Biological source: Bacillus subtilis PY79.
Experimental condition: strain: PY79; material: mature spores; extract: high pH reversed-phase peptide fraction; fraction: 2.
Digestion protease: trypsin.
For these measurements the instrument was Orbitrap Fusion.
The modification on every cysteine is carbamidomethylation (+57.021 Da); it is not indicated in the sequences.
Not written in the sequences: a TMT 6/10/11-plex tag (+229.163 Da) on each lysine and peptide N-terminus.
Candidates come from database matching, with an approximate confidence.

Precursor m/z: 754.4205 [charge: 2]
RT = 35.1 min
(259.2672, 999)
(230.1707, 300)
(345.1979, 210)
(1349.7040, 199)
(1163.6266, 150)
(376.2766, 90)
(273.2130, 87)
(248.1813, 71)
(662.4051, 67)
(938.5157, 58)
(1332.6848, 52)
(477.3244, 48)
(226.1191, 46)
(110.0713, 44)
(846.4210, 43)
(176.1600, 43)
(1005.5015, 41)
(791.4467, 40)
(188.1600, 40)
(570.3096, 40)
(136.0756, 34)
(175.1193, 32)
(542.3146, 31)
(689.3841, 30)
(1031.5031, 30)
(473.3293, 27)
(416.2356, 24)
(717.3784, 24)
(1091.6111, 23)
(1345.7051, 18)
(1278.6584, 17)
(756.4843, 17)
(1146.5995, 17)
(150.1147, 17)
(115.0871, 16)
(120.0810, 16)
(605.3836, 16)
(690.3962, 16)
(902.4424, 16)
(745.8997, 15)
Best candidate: DPQFEGQTK
Match probability: 0.90
Chemical formula: C61[13C]8H108N14[15N]2O21 | Explained intensity: 39% | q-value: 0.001 | Protein: DNA gyrase subunit B (gyrB, P05652) | Species: Bacillus subtilis | Precursor neutral mass: 1506.826 Da | Stretches of unproven order: P2-Q3
Matched peaks: intact tag 230.1707; b1 345.1979; y8 1163.6266; y1 376.2766; y4 662.4051; y6 938.5157; y2 477.3244; b5 846.4210; y5 791.4467; b3 570.3096; a3 542.3146; a4 689.3841; b7 1031.5031; b4 717.3784; y8-NH3 1146.5995; immonium F 120.0810; y3 605.3836; p-NH3 2+ 745.8997